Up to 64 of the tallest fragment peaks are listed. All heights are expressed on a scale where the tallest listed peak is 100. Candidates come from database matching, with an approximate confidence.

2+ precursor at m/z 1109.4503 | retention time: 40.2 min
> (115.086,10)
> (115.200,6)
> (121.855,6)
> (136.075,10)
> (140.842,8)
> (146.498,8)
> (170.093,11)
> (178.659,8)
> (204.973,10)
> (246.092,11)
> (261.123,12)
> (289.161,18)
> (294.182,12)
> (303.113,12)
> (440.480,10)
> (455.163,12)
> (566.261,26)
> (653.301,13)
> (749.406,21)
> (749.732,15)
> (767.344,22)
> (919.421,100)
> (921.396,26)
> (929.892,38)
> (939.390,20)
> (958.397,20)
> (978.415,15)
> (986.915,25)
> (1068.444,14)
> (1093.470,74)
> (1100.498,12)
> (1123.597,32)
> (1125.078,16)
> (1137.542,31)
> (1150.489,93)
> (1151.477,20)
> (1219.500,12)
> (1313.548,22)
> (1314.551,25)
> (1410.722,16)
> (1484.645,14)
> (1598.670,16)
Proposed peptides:
* NMGGPYGGGNYGPGGS[+27.9949]GGSGGYGGR	good, 85%
* other	speculative, 15%
Chemical formula: C91H128N30O34S
Calculated mass: 2216.8930 Da
Mass error: -3.1 ppm
Bonds covered: 12 of 24
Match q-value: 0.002
From protein: Heterogeneous nuclear ribonucleoproteins A2/B1 (HNRNPA2B1, P22626)
Protein positions: 326-350
Species: Homo sapiens
Neutral mass: 2216.886 Da
Order taken from the database: N1-M2, P5-Y6, G7-N10, P13-G14, G15-S16, G20-Y22, G23-R25
Annotation:
ion	m/z
imm Y	136.075
b2	246.092
PY internal	261.123
y3	289.161
b3	303.113
y6	566.261
y7	653.301
y9	767.344
y11-H2O	921.396
y21 2+	929.892
y11	939.390
y22 2+	958.397
y12-H2O	978.415
y23 2+	986.915
y13	1093.470
y14	1150.489
y15	1313.548
y15 isotope	1314.551
y19	1598.670

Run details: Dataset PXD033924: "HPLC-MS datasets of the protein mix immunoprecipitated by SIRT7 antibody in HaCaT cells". This sample is of Homo sapiens origin. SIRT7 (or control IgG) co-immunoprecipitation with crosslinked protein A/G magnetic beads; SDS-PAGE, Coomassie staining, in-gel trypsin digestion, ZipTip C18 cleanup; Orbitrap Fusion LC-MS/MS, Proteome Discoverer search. Experimental condition: strain: HaCaT; material: keratinocyte cell lysate; medium: DMEM with 10% fetal bovine serum. The protein sample was treated with trypsin for digestion. The mass spectrometer used was Orbitrap Fusion, with HCD as the fragmentation method.